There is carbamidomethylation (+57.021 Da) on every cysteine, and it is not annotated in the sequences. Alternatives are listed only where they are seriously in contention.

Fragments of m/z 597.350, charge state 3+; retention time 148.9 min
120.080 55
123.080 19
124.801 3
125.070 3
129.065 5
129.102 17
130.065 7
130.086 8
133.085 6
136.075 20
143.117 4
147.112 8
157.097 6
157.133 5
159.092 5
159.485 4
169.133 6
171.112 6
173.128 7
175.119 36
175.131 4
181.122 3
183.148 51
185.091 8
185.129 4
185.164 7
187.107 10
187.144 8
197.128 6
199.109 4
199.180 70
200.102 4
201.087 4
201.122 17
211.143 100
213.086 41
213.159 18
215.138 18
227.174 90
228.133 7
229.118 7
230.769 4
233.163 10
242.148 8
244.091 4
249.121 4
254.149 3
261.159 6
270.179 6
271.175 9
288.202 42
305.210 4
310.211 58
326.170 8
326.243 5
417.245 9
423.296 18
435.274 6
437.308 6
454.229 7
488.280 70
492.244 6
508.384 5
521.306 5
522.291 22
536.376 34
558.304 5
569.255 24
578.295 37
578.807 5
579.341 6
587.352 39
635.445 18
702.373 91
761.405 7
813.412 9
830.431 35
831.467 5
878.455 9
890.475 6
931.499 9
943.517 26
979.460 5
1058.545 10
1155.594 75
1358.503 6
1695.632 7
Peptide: LLVPLVPDLQDVAQ(+0.98)LR
Match confidence: 99%
Runners-up: n/a
Modified residues: deamidation on Q14; Formula: C82H140N20O24; Monoisotopic mass: 1789.0349 Da; Explained intensity: 76%; Bond coverage: 14 of 15; Protein match: Extended synaptotagmin-1 (ESYT1, Q9BSJ8); Taxon: Homo sapiens
Ions assigned:
- 143.117: VA-CO internal
- 169.133: VP-CO internal
- 171.112: VA internal
- 175.119: y1
- 183.148: PL-CO internal
- 185.091: PD-CO internal
- 185.164: LV-CO internal
- 197.128: VP internal
- 199.180: a2
- 201.087: AQ(+0.98) internal
- 201.122: DL-CO internal
- 211.143: PL internal
- 213.086: PD internal
- 213.159: LV internal
- 227.174: b2
- 229.118: DL internal
- 242.148: LQ internal
- 244.091: QD internal
- 271.175: y2-NH3
- 288.202: y2
- 310.211: LVP internal
- 326.170: PDL internal
- 326.243: b3
- 417.245: y3
- 423.296: b4
- 454.229: PDLQ internal
- 488.280: y4
- 508.384: a5
- 522.291: PLVPD internal
- 536.376: b5
- 569.255: PDLQD internal
- 578.295: y10++
- 587.352: y5
- 635.445: b6
- 702.373: y6
- 813.412: y7-NH3
- 830.431: y7
- 943.517: y8
- 1058.545: y9
- 1155.594: y10

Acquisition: The sample was taken from Homo sapiens. Conditions of this sample: run type: fraction series; strain: HEK293; material: cells; dose: 1 mg peptide; fraction: 02. Enzyme used for proteolysis: trypsin. The technique used to fragment the peptides was HCD.